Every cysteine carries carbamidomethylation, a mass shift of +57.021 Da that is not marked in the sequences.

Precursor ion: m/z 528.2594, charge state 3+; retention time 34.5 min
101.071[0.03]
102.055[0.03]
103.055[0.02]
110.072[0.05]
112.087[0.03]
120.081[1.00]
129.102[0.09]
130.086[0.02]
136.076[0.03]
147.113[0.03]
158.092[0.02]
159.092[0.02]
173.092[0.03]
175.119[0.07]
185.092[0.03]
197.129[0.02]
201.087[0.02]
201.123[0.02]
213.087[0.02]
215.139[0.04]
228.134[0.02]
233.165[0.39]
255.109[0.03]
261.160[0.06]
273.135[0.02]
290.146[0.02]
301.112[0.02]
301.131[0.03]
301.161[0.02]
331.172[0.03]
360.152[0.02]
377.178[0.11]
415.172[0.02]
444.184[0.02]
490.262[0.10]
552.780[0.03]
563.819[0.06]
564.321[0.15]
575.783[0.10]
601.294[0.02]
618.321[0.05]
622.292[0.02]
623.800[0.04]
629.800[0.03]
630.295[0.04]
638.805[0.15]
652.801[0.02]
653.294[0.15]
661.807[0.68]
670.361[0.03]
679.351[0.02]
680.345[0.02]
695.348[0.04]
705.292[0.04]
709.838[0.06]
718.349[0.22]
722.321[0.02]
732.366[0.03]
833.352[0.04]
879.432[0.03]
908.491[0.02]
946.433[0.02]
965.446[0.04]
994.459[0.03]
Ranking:
1) FLGDRDFNQLSS(fo)R, highly likely, 85%
2) FLGDRDFNQLS(fo)SR, less likely, 5%
The doubt is over which residue is modified.
Modified residues: formylation on S12 | Explained intensity: 73% | Cleavages seen: 11 of 12 | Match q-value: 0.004 | Precursor neutral mass: 1581.756 Da
Matched peaks under the best match: 175.12: y1, 290.15: y2, 377.18: y3, 490.26: y4, 618.32: y5, 732.37: y6, 879.43: y7, 994.46: y8, 575.78: y9++, 661.81: y11++, 718.35: y12++, 261.16: b2, 965.45: b8, 158.09: y1-NH3, 360.15: y3-NH3, 601.29: y5-NH3, 652.80: y11-H2O++, 653.29: y11-NH3++, 709.84: y12-NH3++, 638.81: b11-NH3++, 233.17: a2, 201.12: LS internal, 444.18: GDRD internal, 101.07: Q immonium, 112.09: R-NH3 immonium, 120.08: F immonium

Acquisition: Digestion of the proteins employed trypsin. Tandem mass spectra were obtained on Q Exactive HF-X.